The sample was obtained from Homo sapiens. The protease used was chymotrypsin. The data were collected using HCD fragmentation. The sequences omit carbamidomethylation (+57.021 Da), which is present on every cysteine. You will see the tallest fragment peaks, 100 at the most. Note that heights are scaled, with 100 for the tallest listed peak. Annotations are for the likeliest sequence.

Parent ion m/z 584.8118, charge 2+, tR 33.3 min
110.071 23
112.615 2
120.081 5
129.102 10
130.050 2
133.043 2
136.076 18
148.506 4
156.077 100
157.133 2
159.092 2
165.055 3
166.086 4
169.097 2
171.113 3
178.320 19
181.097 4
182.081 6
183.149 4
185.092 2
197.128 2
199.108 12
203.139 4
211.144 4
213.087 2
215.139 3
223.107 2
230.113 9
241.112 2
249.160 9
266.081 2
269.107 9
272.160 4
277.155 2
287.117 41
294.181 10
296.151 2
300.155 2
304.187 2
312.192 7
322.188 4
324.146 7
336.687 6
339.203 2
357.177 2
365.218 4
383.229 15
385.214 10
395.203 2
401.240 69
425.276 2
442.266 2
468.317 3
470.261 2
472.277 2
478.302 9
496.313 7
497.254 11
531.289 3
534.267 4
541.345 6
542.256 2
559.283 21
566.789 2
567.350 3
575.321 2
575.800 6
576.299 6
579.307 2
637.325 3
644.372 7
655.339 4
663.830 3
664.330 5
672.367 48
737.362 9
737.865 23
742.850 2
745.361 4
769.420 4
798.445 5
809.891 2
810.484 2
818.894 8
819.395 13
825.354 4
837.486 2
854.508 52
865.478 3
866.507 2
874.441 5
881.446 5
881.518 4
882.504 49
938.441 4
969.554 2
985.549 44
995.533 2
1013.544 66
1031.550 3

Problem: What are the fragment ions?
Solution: Imm-H at 110.071, y1 at 156.077, LP-CO internal at 183.149, LP internal at 211.144, y2-H2O at 269.107, y2 at 287.117, b6++ at 336.687, b7++ at 385.214, y4 at 497.254, a5 at 531.289, b5-NH3 at 542.256, b5 at 559.283, prec-H2O++ at 575.800, prec-NH3++ at 576.299, a6 at 644.372, b6-NH3 at 655.339, b6 at 672.367, b7 at 769.420, a8 at 854.508, b8-NH3 at 865.478, b8 at 882.504, a9 at 985.549, b9-H2O at 995.533, b9 at 1013.544

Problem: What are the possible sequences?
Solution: RSVSELPIMH
Confidence in the match: very strong, 99%

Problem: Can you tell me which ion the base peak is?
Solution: For m/z 156.077, the assignment is y1: the last residue (H), charge 1+.

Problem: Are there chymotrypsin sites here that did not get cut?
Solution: No.

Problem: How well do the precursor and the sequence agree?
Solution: The deviation from the calculated m/z of 584.8108 is +1.7 ppm.